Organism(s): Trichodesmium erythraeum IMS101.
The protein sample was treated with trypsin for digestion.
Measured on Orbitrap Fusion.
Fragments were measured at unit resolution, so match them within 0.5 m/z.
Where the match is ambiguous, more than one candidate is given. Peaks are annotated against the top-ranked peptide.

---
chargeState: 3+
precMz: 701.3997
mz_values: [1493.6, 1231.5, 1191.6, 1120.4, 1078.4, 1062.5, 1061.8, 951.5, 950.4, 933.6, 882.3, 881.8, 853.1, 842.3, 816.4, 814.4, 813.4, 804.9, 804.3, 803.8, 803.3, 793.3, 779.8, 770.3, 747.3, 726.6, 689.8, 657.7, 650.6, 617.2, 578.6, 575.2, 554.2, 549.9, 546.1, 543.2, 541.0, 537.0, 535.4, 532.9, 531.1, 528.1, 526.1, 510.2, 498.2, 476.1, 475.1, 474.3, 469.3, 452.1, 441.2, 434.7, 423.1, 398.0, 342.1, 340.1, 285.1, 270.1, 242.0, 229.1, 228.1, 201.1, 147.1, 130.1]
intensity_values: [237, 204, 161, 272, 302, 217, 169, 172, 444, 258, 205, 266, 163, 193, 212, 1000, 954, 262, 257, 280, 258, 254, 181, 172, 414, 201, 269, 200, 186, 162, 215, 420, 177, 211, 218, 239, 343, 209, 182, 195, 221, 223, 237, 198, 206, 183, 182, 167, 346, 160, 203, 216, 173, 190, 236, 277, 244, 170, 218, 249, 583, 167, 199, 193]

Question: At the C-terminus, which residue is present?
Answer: Lysine, K.

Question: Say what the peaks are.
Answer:
147.1 → y1 +K
474.3 → y4 +TLL
813.4 → y7 +PLE
950.4 → y8 +H
1078.4 → y9 +Q
1191.6 → y10 +L
689.8 → y12^2 +AD
747.3 → y13^2 +D
803.8 → y14^2 +I
853.1 → y15^2 +V
881.8 → y16^2 +G
228.1 → b3 +GGI
242.0 → y2-18
469.3 → a6
398.0 → b5 or y10^3
951.5 → y8 iso1

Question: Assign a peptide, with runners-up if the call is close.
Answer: GGILGVIDADLQHPLETLLK (0.99)

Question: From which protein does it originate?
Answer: Dolichol-phosphate mannosyltransferase (Tery_3784, Q10Y43), residues 119 to 138.